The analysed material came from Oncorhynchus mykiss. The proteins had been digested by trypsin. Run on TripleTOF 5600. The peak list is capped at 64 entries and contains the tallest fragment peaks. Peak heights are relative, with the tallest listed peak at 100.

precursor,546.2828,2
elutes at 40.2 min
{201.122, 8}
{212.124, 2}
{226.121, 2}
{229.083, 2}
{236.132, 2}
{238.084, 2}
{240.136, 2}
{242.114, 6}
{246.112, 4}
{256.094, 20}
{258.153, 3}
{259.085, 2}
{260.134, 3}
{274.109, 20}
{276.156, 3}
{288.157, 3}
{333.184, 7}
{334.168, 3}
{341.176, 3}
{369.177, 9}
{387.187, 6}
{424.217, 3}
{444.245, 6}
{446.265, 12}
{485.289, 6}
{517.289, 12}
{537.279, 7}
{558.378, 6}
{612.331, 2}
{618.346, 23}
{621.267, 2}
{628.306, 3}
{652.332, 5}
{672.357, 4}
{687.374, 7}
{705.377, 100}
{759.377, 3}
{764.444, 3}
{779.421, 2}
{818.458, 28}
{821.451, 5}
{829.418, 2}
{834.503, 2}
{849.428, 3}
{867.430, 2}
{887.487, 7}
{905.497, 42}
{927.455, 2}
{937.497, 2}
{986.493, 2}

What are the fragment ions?
201.122: SL internal | 246.112: a_3 | 256.094: b_3-H2O | 274.109: b_3 | 276.156: y_2 | 288.157: SLS internal | 369.177: b_4-H2O | 387.187: b_4 | 444.245: y_9-H2O²⁺ | 446.265: y_4 | 517.289: y_5 | 537.279: precursor-H2O²⁺ | 618.346: y_6 | 628.306: b_7-H2O | 687.374: y_7-H2O | 705.377: y_7 | 759.377: b_8 | 818.458: y_8 | 887.487: y_9-H2O | 905.497: y_9 | 927.455: b_10-H2O

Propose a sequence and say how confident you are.
DASLSTALGEK, 99%

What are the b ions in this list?
b3, b4 and b8.